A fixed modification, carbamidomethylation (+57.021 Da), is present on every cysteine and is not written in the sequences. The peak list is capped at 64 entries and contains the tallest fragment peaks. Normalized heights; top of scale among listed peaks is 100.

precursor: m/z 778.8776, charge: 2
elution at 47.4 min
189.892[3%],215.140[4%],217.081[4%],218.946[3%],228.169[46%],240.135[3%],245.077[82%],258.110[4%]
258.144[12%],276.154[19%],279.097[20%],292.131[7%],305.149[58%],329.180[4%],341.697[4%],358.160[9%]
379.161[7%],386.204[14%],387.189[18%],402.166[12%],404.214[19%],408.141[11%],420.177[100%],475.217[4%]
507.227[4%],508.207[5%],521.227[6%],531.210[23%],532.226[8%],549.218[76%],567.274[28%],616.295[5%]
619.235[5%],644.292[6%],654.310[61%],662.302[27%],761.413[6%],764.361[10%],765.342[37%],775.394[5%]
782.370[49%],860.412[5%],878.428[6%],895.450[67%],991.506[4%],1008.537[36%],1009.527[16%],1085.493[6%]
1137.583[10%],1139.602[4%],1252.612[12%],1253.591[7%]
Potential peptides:
- [+27.9949]-LYDELLQSYQEK (85%)
- other (15%)
Mods: formylation on the N-terminus | Elemental formula: C70H105N15O25 | Monoisotopic mass: 1555.7406 Da | Mass error: +0.0 ppm | Share of listed intensity explained: 87% | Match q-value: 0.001 | Protein: Clusterin (CLU, Q29482) | Position in protein: 340-351 | Organism: Equus caballus
Fragment ions:
189.892[3%] unknown,215.140[4%] unknown,217.081[4%] internal-DE-CO,218.946[3%] unknown,228.169[46%] unknown,240.135[3%] unknown,245.077[82%] internal-DE,258.110[4%] internal-QE
258.144[12%] y(2)-H2O+,276.154[19%] y(2)+,279.097[20%] internal-YD,292.131[7%] internal-YQ,305.149[58%] b(2)+,329.180[4%] internal-LQS,341.697[4%] unknown,358.160[9%] internal-DEL
379.161[7%] internal-QSY,386.204[14%] y(3)-H2O+,387.189[18%] y(3)-NH3+,402.166[12%] b(3)-H2O+,404.214[19%] y(3)+,408.141[11%] internal-YDE,420.177[100%] b(3)+,475.217[4%] unknown
507.227[4%] unknown,508.207[5%] internal-SYQE,521.227[6%] a(4)+,531.210[23%] b(4)-H2O+,532.226[8%] unknown,549.218[76%] b(4)+,567.274[28%] y(4)+,616.295[5%] unknown
619.235[5%] unknown,644.292[6%] b(5)-H2O+,654.310[61%] y(5)+,662.302[27%] b(5)+,761.413[6%] unknown,764.361[10%] y(6)-H2O+,765.342[37%] y(6)-NH3+,775.394[5%] b(6)+
782.370[49%] y(6)+,860.412[5%] unknown,878.428[6%] y(7)-NH3+,895.450[67%] y(7)+,991.506[4%] y(8)-NH3+,1008.537[36%] y(8)+,1009.527[16%] unknown,1085.493[6%] unknown
1137.583[10%] y(9)+,1139.602[4%] unknown,1252.612[12%] y(10)+,1253.591[7%] unknown

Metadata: Taxon: Equus caballus. Paired proteomic comparison of seminal plasma and spermatozoa fractions obtained from the same ejaculates of adult stallions. The aim is to compare abundance-based functional specialization between the two semen compartments. Sample details: material: spermatozoa (semen pellet). For digestion, trypsin was used. The fragmentation method was HCD, and the measurements were made on Q Exactive HF.